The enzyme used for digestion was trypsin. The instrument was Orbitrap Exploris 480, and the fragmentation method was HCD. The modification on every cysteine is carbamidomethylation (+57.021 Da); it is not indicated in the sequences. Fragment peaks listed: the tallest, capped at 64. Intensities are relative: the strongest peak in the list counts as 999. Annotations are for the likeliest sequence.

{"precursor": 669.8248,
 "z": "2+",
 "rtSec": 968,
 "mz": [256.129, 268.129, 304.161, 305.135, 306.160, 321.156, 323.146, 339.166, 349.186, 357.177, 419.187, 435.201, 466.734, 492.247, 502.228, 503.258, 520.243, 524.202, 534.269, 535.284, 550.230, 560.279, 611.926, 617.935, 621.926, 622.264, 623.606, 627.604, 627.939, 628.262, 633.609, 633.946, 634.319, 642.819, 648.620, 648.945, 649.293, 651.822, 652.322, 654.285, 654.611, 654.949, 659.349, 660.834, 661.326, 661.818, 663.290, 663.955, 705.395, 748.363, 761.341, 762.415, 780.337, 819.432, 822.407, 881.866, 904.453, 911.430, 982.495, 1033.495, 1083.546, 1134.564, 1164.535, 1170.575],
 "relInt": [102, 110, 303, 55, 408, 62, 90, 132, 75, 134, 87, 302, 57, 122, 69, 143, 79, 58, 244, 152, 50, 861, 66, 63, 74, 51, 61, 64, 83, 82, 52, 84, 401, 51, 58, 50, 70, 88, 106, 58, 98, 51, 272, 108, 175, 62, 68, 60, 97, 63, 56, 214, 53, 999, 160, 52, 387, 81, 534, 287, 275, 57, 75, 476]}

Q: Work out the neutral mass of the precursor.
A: Computed: 1337.635 Da. Method: (m/z − 1.00728) × 2.

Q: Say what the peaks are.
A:
| m/z | ion |
|---|---|
| 306.160 | y2 |
| 904.453 | b8 |
| 435.201 | y3 |
| 1033.495 | b9 |
| 534.269 | y8(2+) |
| 911.430 | y7 |
| 1164.535 | b10 |
| 649.293 | y5 |
| 748.363 | y6 |
| 550.230 | y4 |

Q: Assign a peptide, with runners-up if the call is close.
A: VGDRYVVDEMR
Estimated confidence: confident

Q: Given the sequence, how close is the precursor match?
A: The theoretical value, m/z 669.8272, yields a relative error of -3.5 ppm.

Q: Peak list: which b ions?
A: b8, b9 and b10.

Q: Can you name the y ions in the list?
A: y2, y3, y4, y5, y6, y7 and y8.

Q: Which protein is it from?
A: Phosphoglucosamine mutase (glmM, Q1D498), residues 317 to 327.